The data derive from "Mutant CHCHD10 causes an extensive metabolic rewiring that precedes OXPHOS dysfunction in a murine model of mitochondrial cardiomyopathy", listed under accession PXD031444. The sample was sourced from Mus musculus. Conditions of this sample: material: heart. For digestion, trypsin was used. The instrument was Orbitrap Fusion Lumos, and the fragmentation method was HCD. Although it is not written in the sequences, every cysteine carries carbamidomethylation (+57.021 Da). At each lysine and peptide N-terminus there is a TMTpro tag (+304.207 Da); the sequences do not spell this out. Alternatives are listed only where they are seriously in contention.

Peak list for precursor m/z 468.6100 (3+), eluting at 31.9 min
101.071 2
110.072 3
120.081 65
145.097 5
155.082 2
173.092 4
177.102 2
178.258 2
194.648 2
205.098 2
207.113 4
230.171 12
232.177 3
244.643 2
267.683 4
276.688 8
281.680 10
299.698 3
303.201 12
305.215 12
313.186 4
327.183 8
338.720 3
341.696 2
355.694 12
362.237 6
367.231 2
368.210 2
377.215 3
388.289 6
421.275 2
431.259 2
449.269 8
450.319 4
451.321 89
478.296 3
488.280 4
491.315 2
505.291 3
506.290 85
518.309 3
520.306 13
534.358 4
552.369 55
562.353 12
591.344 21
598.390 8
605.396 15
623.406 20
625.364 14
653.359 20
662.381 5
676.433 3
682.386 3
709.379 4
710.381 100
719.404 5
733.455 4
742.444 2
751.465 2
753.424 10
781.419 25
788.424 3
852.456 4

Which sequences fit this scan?
* GSGFGAATK [99%]

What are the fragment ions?
451.32	y1
552.37	y2
276.69	y2^2
623.41	y3
751.47	y5
362.24	b1
449.27	b2
506.29	b3
653.36	b4
710.38	b5
781.42	b6
852.46	b7
534.36	y2-H2O
267.68	y2-H2O^2
605.40	y3-H2O
303.20	y3-H2O^2
676.43	y4-H2O
338.72	y4-H2O^2
733.46	y5-H2O
367.23	y5-H2O^2
431.26	b2-H2O
488.28	b3-H2O
421.28	a2
478.30	a3
625.36	a4
682.39	a5
753.42	a6
145.10	AT-CO internal
155.08	AT-H2O internal
173.09	AT internal
177.10	GF-CO internal
205.10	GF internal
120.08	imm F
305.22	tag ion